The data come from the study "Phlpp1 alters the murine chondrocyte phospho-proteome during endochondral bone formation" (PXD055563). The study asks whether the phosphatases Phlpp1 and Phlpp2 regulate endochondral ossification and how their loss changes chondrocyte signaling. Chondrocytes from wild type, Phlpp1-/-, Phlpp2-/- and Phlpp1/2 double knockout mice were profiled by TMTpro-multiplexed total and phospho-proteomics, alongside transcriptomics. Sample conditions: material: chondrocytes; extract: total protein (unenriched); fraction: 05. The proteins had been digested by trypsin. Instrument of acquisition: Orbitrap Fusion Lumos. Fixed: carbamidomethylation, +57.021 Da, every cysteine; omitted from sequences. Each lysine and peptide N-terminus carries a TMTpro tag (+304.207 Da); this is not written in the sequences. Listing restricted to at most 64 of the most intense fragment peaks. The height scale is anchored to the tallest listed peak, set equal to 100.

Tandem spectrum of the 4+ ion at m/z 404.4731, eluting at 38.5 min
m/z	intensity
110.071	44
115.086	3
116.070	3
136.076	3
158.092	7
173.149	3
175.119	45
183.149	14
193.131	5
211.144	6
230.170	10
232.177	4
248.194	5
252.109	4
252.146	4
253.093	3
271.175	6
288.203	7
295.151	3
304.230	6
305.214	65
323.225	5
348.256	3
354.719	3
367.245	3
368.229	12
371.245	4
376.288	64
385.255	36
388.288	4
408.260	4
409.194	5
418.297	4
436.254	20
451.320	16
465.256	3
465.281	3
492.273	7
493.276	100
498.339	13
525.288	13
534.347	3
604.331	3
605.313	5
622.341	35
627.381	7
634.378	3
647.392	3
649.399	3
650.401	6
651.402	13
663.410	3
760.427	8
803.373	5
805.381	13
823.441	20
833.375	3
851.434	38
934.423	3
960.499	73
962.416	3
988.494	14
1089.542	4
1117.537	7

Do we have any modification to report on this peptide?
No modification to report.

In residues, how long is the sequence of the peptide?
A total of 10 residues.

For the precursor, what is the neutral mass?
1613.863 Da, obtained as 4 × (m/z − 1.00728).

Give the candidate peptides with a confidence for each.
RETCHELPIR
Conf.: confident

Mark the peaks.
110.07 = H immonium | 158.09 = y1-NH3 | 175.12 = y1 | 193.13 = y3++ | 271.18 = y2-NH3 | 288.20 = y2 | 305.21 = tag ion | 367.25 = y3-H2O | 368.23 = y3-NH3 | 385.26 = y3 | 498.34 = y4 | 627.38 = y5 | 663.41 = a3 | 823.44 = a4 | 851.43 = b4 | 960.50 = a5 | 988.49 = b5 | 1089.54 = a6 | 1117.54 = b6

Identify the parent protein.
Collagen alpha-1(IX) chain (Col9a1, Q05722), residues 249 to 258.

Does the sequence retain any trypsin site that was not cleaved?
n = 1; after R1.

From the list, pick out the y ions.
y1, y2, y3, y4 and y5.

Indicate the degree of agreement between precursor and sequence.
Calc. m/z 404.4731, error 0.0 ppm.